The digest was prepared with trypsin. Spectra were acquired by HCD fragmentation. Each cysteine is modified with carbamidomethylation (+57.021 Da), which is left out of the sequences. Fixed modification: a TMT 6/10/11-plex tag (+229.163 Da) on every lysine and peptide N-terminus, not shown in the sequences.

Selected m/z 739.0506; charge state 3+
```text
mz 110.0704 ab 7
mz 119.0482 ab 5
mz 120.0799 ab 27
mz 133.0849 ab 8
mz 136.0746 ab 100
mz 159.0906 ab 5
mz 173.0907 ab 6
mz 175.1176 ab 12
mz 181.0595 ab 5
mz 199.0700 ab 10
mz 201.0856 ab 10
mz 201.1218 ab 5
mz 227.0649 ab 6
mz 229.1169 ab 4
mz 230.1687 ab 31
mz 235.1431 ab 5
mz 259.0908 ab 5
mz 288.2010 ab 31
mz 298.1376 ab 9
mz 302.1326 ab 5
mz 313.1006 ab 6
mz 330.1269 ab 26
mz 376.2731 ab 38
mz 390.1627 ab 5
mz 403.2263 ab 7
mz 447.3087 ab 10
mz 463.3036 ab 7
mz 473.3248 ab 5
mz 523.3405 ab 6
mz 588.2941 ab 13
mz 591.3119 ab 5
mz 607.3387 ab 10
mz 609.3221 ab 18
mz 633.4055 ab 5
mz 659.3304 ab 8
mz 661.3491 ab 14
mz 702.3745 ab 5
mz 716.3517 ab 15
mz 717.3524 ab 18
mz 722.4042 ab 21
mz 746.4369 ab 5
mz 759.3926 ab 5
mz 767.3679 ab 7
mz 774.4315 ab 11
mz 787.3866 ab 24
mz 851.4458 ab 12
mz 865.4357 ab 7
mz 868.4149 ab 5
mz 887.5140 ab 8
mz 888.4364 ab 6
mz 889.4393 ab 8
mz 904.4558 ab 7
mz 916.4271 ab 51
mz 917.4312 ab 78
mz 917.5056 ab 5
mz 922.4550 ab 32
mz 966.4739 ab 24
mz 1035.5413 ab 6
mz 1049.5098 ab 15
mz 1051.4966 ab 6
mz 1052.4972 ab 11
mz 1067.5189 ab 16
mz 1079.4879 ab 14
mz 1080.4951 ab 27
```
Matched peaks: 175.12 = y1, 288.20 = y2, 403.23 = y3, 702.37 = y6, 865.44 = y7, 922.46 = y8, 1035.54 = y9, 609.32 = b3, 722.40 = b4, 851.45 = b5, 966.47 = b6, 1067.52 = b7, 591.31 = b3-H2O, 1049.51 = b7-H2O, 120.08 = F immonium, 136.07 = Y immonium, 230.17 = tag ion
Top candidate: MFTLEDTLLGYIADDLR
Confidence in the match: very strong
Modifications: only the fixed ones
Molecular formula: C97[13C]4H160N21[15N]O31S
Error: -6.6 ppm
Matched intensity: 40%
Backbone bonds with an ion: 12 of 16
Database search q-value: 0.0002
Neutral mass: 2214.130 Da
Residues whose order the peaks leave open: M1-T3, I12-D14